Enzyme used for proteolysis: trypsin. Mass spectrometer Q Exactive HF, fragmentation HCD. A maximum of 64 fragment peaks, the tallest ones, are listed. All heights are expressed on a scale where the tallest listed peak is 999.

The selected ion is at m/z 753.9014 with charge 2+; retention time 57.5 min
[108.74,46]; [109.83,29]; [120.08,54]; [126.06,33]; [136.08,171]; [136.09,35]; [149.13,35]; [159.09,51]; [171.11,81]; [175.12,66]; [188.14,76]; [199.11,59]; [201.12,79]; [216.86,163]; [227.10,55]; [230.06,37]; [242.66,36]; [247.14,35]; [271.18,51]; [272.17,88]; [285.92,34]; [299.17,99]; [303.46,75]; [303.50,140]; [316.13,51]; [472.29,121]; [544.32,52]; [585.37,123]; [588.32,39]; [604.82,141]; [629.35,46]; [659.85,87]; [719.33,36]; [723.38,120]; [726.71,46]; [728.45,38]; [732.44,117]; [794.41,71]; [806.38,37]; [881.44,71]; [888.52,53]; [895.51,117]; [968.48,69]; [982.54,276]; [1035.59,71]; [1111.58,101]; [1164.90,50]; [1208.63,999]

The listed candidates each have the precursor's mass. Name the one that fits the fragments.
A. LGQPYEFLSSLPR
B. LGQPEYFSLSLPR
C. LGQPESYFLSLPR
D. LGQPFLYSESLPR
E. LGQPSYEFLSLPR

The answer is C. In terms of matched b and y ions, the counts are 8 for A, 10 for B, 12 for C, 8 for D and 10 for E.

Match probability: 99%
Assigned peaks: 175.12 is y1 +R; 272.17 is y2 +P; 472.29 is y4 +SL; 585.37 is y5 +L; 732.44 is y6 +F; 895.51 is y7 +Y; 982.54 is y8 +S; 1111.58 is y9 +E; 1208.63 is y10 +P; 604.82 is y10^2; 171.11 is b2 +LG; 299.17 is b3 +Q; 659.85 is y11-H2O^2; 271.18 is a3; 199.11 is internal PE-CO; 201.12 is internal LS; 227.10 is internal PE; 120.08 is Imm-F; 136.08 is Imm-Y